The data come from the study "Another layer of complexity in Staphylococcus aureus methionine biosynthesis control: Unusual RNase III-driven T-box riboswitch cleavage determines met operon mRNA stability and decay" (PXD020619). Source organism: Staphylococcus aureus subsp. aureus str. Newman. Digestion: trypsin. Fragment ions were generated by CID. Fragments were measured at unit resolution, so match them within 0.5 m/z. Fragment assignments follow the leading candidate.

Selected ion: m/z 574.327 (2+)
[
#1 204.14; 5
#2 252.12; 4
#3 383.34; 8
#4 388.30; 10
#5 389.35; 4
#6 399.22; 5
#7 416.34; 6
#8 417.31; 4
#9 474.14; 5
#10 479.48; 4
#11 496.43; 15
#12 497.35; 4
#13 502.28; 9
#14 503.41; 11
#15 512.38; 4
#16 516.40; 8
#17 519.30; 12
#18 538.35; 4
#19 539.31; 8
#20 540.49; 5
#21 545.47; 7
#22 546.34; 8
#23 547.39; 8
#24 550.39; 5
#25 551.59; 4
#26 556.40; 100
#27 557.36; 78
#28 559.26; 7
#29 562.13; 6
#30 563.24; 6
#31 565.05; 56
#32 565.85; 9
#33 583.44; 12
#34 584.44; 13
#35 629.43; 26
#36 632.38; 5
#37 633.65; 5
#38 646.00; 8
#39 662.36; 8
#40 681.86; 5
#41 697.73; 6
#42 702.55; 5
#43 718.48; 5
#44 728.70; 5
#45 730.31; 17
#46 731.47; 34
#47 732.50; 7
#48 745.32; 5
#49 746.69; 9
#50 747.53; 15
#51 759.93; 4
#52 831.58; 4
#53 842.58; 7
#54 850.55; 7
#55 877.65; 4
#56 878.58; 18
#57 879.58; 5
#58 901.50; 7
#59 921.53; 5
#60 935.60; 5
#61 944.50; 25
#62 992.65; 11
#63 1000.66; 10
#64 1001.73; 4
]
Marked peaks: 204.14 (y2), 388.30 (y4), 516.40 (y5), 629.43 (y6), 842.58 (y8), 503.41 (y9^2+), 539.31 (y10^2+), 519.30 (b5), 632.38 (b6), 831.58 (b8), 944.50 (b9), 502.28 (b5-17), 565.05 (p-18^2+)
Peptide candidates: {"AAYNVIQAIGK": "near certain"}
Explained intensity: 25%
Bond coverage: 8 of 10